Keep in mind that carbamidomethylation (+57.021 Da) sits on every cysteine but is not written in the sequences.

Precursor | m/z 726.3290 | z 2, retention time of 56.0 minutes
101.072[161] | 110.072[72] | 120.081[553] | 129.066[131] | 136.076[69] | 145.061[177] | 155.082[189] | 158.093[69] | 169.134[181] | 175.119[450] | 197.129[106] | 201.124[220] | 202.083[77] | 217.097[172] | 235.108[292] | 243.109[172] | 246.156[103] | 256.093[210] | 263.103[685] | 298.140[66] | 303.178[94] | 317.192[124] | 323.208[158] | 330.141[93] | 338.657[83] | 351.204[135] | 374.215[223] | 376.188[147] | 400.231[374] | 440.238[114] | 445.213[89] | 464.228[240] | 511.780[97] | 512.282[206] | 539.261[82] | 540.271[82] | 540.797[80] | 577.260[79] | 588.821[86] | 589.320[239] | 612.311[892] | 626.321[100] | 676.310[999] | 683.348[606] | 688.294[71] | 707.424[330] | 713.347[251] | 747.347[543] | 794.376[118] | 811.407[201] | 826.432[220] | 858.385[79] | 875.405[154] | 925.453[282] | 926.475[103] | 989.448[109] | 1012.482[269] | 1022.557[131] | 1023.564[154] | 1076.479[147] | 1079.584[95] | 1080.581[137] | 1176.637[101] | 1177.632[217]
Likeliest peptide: FDLSNQAPDM[+15.9949]AAR
Estimated probability: 0.99
Other contenders: none
PTMs: oxidation on M10 | Molecular formula: C60H94N18O22S | Monoisotopic mass: 1450.6511 Da | Mass error: -5.3 ppm | Matched intensity: 59% | Cleavages seen: 10 of 12 | Order not fixed by the main ion series: F1-D2, P8-D9
Explained peaks: y1 at 175.12; y2 at 246.16; y3 at 317.19; y4 at 464.23; y6 at 676.31; y6^2 at 338.66; y7 at 747.35; y8 at 875.41; y9 at 989.45; y10 at 1076.48; b2 at 263.10; b3 at 376.19; b5 at 577.26; y1-NH3 at 158.09; y4-CH4SO at 400.23; y6-CH4SO at 612.31; y7-CH4SO at 683.35; y8-CH4SO at 811.41; y8-NH3 at 858.39; y9-CH4SO at 925.45; y10-CH4SO at 1012.48; b4-H2O at 445.21; b6-NH3 at 688.29; a2 at 235.11; int. SNQ at 330.14; imm Q at 101.07; imm F at 120.08

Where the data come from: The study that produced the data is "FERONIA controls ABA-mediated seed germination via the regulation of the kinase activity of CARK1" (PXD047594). The sample was prepared from Arabidopsis thaliana. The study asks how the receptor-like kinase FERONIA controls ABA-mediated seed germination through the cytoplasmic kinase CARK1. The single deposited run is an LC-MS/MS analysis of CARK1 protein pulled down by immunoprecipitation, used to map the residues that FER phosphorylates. Recorded for this sample: material: immunoprecipitated protein; extract: immunoprecipitation, tryptic digest. Peptides were generated by digestion with trypsin. Instrument: Q Exactive HF; fragmentation: HCD.